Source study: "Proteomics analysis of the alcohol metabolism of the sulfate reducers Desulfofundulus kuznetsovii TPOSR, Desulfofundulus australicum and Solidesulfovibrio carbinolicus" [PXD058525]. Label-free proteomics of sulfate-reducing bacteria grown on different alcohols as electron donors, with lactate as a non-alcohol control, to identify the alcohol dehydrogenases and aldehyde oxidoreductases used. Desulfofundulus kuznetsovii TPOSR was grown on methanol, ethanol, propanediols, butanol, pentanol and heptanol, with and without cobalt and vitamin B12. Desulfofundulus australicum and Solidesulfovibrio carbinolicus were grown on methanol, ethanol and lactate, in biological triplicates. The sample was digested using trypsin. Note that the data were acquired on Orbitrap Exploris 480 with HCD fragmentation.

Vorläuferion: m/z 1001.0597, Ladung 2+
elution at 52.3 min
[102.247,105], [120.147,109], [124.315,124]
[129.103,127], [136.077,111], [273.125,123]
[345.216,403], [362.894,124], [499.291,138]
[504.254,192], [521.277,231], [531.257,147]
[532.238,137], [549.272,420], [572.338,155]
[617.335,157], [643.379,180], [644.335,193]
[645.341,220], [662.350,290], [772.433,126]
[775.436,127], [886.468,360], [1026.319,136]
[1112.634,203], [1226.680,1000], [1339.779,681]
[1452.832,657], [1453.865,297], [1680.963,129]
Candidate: YGTNILINILNEAGGLPTK (prob. 99%)
PTMs: none
Calculated monoisotopic mass: 2000.0942 Da
Precursor error: +5.3 ppm
Explained intensity: 75%
Bonds covered: 9 of 18
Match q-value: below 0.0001
Order taken from the database: Y1-I5, G14-L16, P17-K19
Labelled peaks: 1226.680 y12, 1339.779 y13, 1452.832 y14, 549.272 b5, 345.216 y3, 886.468 y9, 662.350 b6, 521.277 a5, 1112.634 y11, 644.335 b6-H2O, 643.379 y7, 572.338 y6, 531.257 b5-H2O, 532.238 b5-NH3, 775.436 b7, 129.103 y1-H2O, 772.433 y8, 136.077 imm(Y)